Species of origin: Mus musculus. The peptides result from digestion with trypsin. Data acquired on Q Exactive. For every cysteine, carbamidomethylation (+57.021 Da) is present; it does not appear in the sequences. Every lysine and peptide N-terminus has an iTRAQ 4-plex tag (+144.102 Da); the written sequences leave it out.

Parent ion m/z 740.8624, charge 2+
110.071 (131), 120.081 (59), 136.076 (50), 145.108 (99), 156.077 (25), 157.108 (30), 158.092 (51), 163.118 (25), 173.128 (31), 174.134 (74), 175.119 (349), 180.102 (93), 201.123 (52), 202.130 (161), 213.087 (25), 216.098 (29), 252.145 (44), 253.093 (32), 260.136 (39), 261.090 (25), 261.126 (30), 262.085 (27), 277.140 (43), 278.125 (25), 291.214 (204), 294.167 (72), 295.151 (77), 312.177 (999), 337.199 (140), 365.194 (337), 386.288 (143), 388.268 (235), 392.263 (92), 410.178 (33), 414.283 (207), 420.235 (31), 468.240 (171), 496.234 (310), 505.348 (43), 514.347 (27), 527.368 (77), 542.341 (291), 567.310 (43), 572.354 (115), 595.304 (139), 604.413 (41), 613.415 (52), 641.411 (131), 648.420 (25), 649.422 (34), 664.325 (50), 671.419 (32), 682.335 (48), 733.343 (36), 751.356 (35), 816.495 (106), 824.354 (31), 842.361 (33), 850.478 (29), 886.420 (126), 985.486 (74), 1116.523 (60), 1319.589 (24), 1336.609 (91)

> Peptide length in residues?
11 residues long.

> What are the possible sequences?
GYMVSCLVDHR (99%)

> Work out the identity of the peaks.
175.119: y1+ | 312.177: y2+ | 886.420: y7+ | 985.486: y8+ | 1116.523: y9+ | 202.130: b1+ | 365.194: b2+ | 496.234: b3+ | 595.304: b4+ | 682.335: b5+ | 842.361: b6+ | 157.108: y1-H2O+ | 158.092: y1-NH3+ | 294.167: y2-H2O+ | 295.151: y2-NH3+ | 410.178: y3-NH3+ | 664.325: b5-H2O+ | 824.354: b6-H2O+ | 174.134: a1+ | 337.199: a2+ | 468.240: a3+ | 567.310: a4+ | 253.093: int(DH) | 110.071: imm(H) | 136.076: imm(Y) | 145.108: whole tag